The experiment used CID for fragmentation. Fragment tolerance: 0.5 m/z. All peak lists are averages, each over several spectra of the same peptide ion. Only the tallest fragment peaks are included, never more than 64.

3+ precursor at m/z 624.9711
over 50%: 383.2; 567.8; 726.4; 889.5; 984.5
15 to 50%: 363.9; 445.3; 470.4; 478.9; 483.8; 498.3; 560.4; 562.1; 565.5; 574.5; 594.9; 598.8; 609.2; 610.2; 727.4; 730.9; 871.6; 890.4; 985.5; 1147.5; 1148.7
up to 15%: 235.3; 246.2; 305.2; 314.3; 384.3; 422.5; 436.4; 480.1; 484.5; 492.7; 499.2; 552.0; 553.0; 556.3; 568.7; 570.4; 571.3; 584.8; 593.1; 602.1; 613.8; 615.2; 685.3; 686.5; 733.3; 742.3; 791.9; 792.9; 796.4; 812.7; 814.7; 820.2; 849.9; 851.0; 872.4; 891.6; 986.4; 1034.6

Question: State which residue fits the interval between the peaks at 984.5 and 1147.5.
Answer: For a gap of 163.0, the match is tyrosine (Y), with residue mass 163.1.

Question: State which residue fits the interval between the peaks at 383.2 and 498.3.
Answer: The spacing of 115.1 matches aspartate (D), whose residue mass is 115.0.

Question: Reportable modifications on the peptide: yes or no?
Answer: Negative.

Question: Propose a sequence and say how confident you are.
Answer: GDQIRDWLYVEDHAR, secure

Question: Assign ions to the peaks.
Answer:
246.2 → y2
383.2 → y3
498.3 → y4
314.3 → y5(2+)
726.4 → y6
363.9 → y6(2+)
889.5 → y7
445.3 → y7(2+)
594.9 → y9(2+)
851.0 → y13(2+)
567.8 → y13(3+)
570.4 → b5
685.3 → b6
984.5 → b8
1147.5 → b9
574.5 → b9(2+)
814.7 → b13(2+)
849.9 → b14(2+)
483.8 → b8-H2O(2+)
565.5 → b9-H2O(2+)
436.4 → b7(2+) or y7-H2O(2+)
492.7 → b8(2+) or y8-H2O(2+)
384.3 → y3 M+1
499.2 → y4 M+1
727.4 → y6 M+1
890.4 → y7 M+1
985.5 → b8 M+1
1148.7 → b9 M+1

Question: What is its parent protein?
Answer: dTDP-glucose 4,6-dehydratase 1 (rfbB, P37759), residues 227 to 241.

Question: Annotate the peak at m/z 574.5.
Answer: Peak at m/z 574.5, assigned b9(2+): the first 9 residues (GDQIRDWLY), charge 2+.

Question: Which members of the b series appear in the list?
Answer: b5, b6, b8, b9, b13 and b14.